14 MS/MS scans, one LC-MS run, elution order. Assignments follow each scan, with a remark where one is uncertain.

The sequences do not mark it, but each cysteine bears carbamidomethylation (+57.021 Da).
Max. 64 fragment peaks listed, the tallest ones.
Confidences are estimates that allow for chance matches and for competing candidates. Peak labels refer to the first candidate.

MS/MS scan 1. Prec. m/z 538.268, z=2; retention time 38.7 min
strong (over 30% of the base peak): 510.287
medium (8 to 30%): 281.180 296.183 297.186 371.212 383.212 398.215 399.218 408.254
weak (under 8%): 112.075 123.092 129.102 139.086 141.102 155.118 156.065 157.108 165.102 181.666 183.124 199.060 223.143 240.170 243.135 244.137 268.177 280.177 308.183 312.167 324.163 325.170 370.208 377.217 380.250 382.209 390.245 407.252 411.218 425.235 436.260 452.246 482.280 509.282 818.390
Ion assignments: none made
Likeliest peptide: no reliable match

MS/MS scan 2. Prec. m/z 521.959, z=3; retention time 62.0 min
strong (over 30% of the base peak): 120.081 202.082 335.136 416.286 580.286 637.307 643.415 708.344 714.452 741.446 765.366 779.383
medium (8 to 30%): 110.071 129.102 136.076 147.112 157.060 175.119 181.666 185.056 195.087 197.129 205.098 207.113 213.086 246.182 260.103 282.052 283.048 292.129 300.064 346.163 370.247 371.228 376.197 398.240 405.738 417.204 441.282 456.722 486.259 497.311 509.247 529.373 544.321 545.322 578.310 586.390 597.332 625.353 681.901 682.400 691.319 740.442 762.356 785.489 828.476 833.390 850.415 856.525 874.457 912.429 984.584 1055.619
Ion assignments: y1 = 147.112 | y2 = 246.182 | y4 = 416.286 | y5 = 529.373 | y6 = 586.390 | y7 = 643.415 | y8 = 714.452 | y9 = 785.489 | y10 = 856.525 | y11 = 984.584 | y12 = 1055.619 | y14^2 = 625.353 | y15^2 = 681.901 | b2 = 202.082 | b5 = 509.247 | b6 = 580.286 | b7 = 708.344 | b8 = 779.383 | b9 = 850.415 | y1-H2O = 129.102 | b2-NH3 = 185.056 | b7-NH3 = 691.319 | b7-NH3^2 = 346.163 | b8-NH3 = 762.356 | b9-NH3 = 833.390 | b9-NH3^2 = 417.204 | internal-GH = 195.087 | Imm-H = 110.071 | y15^2 iso1 = 682.400
Likeliest peptide: SNIGHAQAAAGGLGLVK - very strong, 99%
Modified residues: none | Cleavages seen: 13 of 16 | Order taken from the database: S1-N2, G4-H5, G14-L15

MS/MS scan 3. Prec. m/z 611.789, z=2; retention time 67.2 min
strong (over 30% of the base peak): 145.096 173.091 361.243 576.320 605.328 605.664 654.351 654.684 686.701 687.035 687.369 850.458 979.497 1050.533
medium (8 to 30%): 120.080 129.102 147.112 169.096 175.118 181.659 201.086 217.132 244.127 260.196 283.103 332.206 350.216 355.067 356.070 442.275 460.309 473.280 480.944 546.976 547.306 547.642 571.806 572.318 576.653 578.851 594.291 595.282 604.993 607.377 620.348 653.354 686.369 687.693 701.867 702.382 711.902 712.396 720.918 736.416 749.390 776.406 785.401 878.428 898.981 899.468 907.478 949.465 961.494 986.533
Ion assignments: y1 = 175.118 | y5 = 473.280 | y6 = 620.348 | y7 = 749.390 | y8 = 878.428 | y9 = 949.465 | Imm-F = 120.080
Likeliest peptide: GDTAEEFLGGAR - strong, 90%
Modified residues: none | Cleavages seen: 6 of 11 | Order taken from the database: G1-T3, L8-A11
Likely also present: TAAENEFVTLK/2 at m/z 611.82, with y1 = 147.112 | b2 = 173.091 | b3 = 244.127 | y2 = 260.196 | y3 = 361.243 | y4 = 460.309 | y5 = 607.377 | y6 = 736.416 | y7 = 850.458 | y8 = 979.497

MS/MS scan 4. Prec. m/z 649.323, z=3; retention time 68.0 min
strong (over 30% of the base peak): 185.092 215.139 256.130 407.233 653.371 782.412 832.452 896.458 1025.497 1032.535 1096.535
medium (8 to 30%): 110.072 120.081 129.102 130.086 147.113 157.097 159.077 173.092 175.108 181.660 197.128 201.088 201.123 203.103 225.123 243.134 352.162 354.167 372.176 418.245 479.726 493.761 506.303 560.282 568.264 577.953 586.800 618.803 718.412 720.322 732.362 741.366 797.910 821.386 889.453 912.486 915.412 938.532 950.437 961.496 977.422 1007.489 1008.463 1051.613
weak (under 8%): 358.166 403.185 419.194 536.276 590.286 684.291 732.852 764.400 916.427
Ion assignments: y1 = 147.113 | y3 = 418.245 | y7 = 889.453 | y13^2 = 741.366 | y14^2 = 797.910 | b3 = 352.162 | b8 = 821.386 | b9^2 = 479.726 | y1-H2O = 129.102 | y1-NH3 = 130.086 | y13-H2O^2 = 732.362 | y13-NH3^2 = 732.852 | b11-H2O = 1096.535 | Imm-H = 110.072
Likeliest peptide: DVHIGPSDHVGWLDDRK - strong, 90%
Modified residues: none | Cleavages seen: 7 of 16 | Order taken from the database: D1-H3, G5-D8, G11-D14, D15-R16
Likely also present: TTAENEFVM[Oxidation]LK/2 at m/z 649.82, with b2 = 203.103 | b4 = 403.185 | y3 = 407.233 | y4 = 506.303 | y5 = 653.371 | y6 = 782.412 | y7 = 896.458

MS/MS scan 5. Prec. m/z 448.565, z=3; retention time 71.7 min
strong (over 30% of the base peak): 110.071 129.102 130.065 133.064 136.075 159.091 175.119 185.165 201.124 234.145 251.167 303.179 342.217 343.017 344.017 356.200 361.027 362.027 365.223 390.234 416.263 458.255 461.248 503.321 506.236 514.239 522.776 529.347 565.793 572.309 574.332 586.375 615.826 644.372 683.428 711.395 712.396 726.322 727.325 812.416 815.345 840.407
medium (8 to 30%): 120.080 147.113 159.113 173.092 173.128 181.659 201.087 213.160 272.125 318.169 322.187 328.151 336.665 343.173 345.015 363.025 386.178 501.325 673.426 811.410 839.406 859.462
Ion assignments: y1 = 175.119 | y2 = 303.179 | y3 = 416.263 | y4 = 529.347 | y5 = 644.372 | b3 = 386.178 | b4 = 514.239 | b6 = 815.345 | Imm-W = 159.091
Likeliest peptide: NRDQWDLLQR - very strong, 98%
Modified residues: none | Cleavages seen: 7 of 9 | Order taken from the database: N1-D3

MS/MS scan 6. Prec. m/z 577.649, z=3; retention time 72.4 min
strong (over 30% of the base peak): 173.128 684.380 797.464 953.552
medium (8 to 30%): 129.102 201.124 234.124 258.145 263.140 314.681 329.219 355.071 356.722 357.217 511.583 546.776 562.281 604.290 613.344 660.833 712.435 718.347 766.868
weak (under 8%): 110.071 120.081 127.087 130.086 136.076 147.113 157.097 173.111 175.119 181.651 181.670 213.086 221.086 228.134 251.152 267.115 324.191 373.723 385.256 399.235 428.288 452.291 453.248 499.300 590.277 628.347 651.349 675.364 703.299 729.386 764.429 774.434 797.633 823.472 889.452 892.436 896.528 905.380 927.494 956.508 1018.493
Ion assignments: none made
Likeliest peptide: unidentified
Some peaks fit a peptide that may have been co-isolated: TVGVLANNPLR/2 at m/z 577.34, with y1 = 175.119 | b2 = 201.124 | b3 = 258.145 | y3 = 385.256 | y4 = 499.300 | y5 = 613.344 | y6 = 684.380 | y7 = 797.464 | y8 = 896.528 | y9 = 953.552

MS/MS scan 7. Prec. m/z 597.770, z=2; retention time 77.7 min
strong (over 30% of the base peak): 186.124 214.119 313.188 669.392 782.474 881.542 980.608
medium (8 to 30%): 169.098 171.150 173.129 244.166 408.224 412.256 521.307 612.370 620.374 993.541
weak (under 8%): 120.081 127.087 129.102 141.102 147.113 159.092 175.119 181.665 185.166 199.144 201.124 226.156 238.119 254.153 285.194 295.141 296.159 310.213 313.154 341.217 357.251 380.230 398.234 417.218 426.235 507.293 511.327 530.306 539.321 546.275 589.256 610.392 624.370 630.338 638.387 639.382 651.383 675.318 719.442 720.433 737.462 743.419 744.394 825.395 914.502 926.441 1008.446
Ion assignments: y1 = 175.119 | y4 = 546.275 | y5 = 675.318 | y8 = 1008.446 | precursor-NH3^2 = 589.256 | Imm-F = 120.081 | Imm-W = 159.092
Likeliest peptide: WGFEEFSHR - strong, 90%
Modified residues: none | Cleavages seen: 4 of 8 | Order taken from the database: G2-E4, F6-H8
Likely also present: NVVVLGPGTIPK/2 at m/z 597.37, with y1 = 147.113 | b2 = 214.119 | y2 = 244.166 | b3 = 313.188 | y3 = 357.251 | b4 = 412.256 | y6 = 612.370 | y7 = 669.392 | y8 = 782.474 | y9 = 881.542 | y10 = 980.608

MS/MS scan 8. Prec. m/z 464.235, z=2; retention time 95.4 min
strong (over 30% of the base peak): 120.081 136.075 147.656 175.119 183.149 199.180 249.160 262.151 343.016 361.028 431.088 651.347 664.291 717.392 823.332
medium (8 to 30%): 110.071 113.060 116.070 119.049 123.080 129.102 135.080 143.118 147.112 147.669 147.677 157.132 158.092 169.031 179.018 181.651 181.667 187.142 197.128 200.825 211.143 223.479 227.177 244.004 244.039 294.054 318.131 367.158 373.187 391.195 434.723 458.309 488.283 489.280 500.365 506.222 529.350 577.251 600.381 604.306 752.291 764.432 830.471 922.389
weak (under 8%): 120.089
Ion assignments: none made
Likeliest peptide: unknown

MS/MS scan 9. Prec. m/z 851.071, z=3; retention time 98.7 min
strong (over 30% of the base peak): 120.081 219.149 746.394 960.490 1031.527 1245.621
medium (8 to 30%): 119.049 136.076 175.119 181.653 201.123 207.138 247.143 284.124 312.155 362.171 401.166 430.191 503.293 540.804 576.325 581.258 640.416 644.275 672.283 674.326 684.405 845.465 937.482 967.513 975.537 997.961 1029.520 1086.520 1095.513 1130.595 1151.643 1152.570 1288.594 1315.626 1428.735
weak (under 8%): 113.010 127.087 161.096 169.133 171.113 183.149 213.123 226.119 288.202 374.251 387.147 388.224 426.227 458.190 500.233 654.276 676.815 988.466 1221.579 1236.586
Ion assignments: y1 = 175.119 | y3 = 374.251 | y8 = 937.482 | y10 = 1152.570 | y11 = 1315.626 | y12 = 1428.735 | y19^2 = 1095.513 | b2 = 247.143 | b3 = 362.171 | b11 = 1236.586 | y17-H2O^2 = 988.466 | y19-H2O^2 = 1086.520 | a2 = 219.149 | internal-VDP = 312.155 | internal-VDGE = 401.166 | Imm-F = 120.081 | Imm-Y = 136.076
Likeliest peptide: FVDPVDGETYLYSQFETADAKR - strong, 90%
Modified residues: none | Cleavages seen: 8 of 21 | Order taken from the database: F1-V2, P4-Y10, S13-Q14, F15-D19, A20-K21
Likely also present: GDDGLDVADVGWSLAGR/2 at m/z 851.91, with b5 = 458.190 | y5 = 503.293 | b7 = 672.283 | y7 = 746.394 | y8 = 845.465 | y9 = 960.490 | y10 = 1031.527 | y11 = 1130.595 | y12 = 1245.621

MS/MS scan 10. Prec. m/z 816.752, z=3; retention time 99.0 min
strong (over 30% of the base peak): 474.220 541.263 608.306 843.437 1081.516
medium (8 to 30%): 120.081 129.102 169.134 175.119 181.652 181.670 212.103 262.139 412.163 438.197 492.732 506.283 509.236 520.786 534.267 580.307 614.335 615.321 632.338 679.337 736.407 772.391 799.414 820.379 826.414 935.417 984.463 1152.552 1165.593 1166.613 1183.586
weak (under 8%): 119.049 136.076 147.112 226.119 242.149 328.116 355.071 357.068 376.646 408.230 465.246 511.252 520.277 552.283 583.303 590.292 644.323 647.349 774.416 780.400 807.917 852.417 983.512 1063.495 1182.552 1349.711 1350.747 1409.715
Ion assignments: y1 = 147.112 | y2 = 262.139 | y4 = 474.220 | y6 = 644.323 | y8 = 772.391 | y10 = 984.463 | y10^2 = 492.732 | y11 = 1081.516 | y11^2 = 541.263 | y12 = 1152.552 | b6 = 632.338 | b8 = 843.437 | y1-H2O = 129.102 | y11-H2O = 1063.495 | b6-H2O = 614.335 | b6-NH3 = 615.321 | b8-NH3 = 826.414 | b12-H2O = 1165.593 | b14-H2O = 1349.711 | internal-PN = 212.103 | internal-AAV = 242.149 | internal-PDD = 328.116 | internal-PPDGA = 438.197 | internal-PNPVG = 465.246 | internal-PPDGAA = 509.236 | internal-PDGAAV = 511.252 | Imm-F = 120.081
Likeliest peptide: LGTFNVPNPVGSLAPPDGAAVPDDK - strong, 90%
Modified residues: none | Cleavages seen: 10 of 24 | Order taken from the database: L1-V6, P7-N8, P9-L13, P16-D17, G18-A19, A20-V21, P22-D23

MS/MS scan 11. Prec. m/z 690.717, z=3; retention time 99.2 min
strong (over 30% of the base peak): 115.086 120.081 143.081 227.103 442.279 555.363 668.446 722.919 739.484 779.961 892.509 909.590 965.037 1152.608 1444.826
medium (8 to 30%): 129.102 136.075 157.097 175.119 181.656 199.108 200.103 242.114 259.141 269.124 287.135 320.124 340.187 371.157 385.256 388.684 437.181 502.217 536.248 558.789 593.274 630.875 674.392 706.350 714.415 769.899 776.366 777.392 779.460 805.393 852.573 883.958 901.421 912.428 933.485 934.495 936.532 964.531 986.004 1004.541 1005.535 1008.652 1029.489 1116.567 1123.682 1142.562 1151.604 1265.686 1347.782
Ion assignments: y1 = 175.119 | y3 = 385.256 | y4 = 442.279 | y5 = 555.363 | y6 = 668.446 | y7 = 739.484 | y8 = 852.573 | y9 = 909.590 | y10 = 1008.652 | y11 = 1123.682 | y12^2 = 630.875 | y13 = 1347.782 | y13^2 = 674.392 | y14 = 1444.826 | y14^2 = 722.919 | y15^2 = 779.460 | y17^2 = 892.509 | y19^2 = 964.531 | b2 = 143.081 | b3 = 200.103 | b4 = 287.135 | b4-H2O = 269.124 | a2 = 115.086 | a4 = 259.141 | internal-VG-CO = 129.102 | internal-VG = 157.097 | internal-PE-CO = 199.108 | internal-PE = 227.103 | internal-GSP = 242.114 | internal-PEI = 340.187 | internal-GSPE = 371.157 | internal-PSHD = 437.181 | internal-PSHDV = 536.248 | y15^2 iso1 = 779.961 | y19^2 iso1 = 965.037
Likeliest peptide: AAGSPEIPSHDVGLAILGPLR - very strong, 99%
Modified residues: none | Cleavages seen: 17 of 20 | Order taken from the database: P5-E6, P19-L20

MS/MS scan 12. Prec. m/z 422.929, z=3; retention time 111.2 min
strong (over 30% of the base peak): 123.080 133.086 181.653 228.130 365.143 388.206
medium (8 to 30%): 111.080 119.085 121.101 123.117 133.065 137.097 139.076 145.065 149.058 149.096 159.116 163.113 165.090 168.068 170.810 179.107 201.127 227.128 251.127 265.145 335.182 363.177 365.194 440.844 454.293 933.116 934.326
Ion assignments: none made
Likeliest peptide: unknown

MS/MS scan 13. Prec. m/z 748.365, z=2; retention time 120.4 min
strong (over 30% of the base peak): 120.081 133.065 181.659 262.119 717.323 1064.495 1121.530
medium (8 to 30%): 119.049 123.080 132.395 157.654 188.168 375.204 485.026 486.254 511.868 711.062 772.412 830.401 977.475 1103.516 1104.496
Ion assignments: y3 = 375.204 | b9 = 1064.495 | b10 = 1121.530 | b10-H2O = 1103.516 | b10-NH3 = 1104.496
Likeliest peptide: HVQERDVEAGEAR - weak, 60%

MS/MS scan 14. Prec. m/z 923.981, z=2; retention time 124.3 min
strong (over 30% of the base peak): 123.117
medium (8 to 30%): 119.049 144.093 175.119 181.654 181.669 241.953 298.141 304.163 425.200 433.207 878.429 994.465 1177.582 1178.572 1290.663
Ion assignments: y1 = 175.119 | y2 = 304.163 | y3 = 433.207 | y8 = 878.429 | y11 = 1177.582 | y12 = 1290.663 | b3-H2O = 298.141
Likeliest peptide: DSLLQLAIDAGFAVEER - strong, 90%
Modified residues: none | Cleavages seen: 6 of 16 | Order taken from the database: D1-Q5, A7-D9, A10-V14

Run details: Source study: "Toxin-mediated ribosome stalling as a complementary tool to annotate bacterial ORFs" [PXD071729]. Sample organism: Mycobacterium tuberculosis H37Rv. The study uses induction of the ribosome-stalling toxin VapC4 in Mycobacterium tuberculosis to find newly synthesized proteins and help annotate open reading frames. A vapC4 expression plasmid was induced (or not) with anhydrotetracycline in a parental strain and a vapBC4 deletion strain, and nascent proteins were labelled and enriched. Protease: trypsin. MS/MS acquired on Orbitrap Eclipse.